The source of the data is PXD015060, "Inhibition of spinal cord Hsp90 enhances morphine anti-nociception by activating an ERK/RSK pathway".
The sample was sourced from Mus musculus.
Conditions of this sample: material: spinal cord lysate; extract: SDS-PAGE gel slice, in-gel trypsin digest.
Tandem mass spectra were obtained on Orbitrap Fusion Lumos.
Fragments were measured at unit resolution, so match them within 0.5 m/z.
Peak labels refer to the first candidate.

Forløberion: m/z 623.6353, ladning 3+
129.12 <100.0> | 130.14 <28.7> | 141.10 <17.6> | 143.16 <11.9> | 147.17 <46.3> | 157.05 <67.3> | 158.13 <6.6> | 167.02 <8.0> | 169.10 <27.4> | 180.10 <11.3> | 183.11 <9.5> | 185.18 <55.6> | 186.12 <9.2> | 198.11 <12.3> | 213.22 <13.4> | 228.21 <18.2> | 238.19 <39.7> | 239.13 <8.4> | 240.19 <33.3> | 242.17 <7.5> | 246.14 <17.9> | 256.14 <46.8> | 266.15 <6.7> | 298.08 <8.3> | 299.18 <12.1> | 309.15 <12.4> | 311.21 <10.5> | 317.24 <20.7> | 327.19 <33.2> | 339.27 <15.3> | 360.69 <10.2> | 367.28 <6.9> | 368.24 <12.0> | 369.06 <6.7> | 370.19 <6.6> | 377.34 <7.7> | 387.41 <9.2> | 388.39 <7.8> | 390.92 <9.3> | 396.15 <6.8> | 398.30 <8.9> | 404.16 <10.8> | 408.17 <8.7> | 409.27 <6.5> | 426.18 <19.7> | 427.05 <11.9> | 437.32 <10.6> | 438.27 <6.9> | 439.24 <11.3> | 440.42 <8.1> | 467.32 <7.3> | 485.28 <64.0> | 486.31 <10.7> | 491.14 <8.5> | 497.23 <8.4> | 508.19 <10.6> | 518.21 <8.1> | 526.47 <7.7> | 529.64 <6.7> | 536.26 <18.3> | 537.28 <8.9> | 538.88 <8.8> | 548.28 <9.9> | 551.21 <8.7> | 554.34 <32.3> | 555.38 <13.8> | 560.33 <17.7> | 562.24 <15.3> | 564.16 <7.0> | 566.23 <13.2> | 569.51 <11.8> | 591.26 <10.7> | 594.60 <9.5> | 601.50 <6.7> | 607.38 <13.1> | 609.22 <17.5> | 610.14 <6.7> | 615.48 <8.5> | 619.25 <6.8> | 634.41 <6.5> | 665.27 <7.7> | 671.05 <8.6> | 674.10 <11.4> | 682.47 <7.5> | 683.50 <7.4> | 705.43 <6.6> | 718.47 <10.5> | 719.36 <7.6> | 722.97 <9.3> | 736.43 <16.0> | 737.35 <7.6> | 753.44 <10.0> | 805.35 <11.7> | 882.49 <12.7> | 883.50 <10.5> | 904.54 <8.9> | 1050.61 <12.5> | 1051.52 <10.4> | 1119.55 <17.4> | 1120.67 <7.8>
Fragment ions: y1 +K = 147.17 | y2 +V = 246.14 | y3 +A = 317.24 | y5 +PA = 485.28 | y7^2 +KS(ph) = 390.92 | b2 +SP = 185.18 | b3 +A = 256.14 | b4 +A = 327.19 | y1-H2O = 129.12 | y5-H2O = 467.32 | y7-H3PO4 = 682.47 | y8-H3PO4 = 753.44 | y8-H3PO4^2 = 377.34 | y11-H3PO4 = 1050.61 | b2-H2O = 167.02 | b3-H2O = 238.19 | b4-H2O = 309.15 | b8-H3PO4^2 = 360.69 | b9-H3PO4^2 = 396.15 | b12-H3PO4^2 = 560.33 | a2 = 157.05 | y2-H2O or a3 = 228.21 | y3-H2O or a4 = 299.18 | b6 or y6-H3PO4 = 554.34 | b12^2 or y12-H3PO4^2 = 609.22 | y9-H3PO4 or y17-H2O^2 = 882.49 | precursor-H3PO4^3 = 591.26 | y5 isotope = 486.31
Plausible peptides:
#1 SPAAVKS(ph)PAEAKS(ph)PAAVK (99%)
Molecular formula: C75H131N21O30P2; Error: -0.3 ppm; Share of listed intensity explained: 48%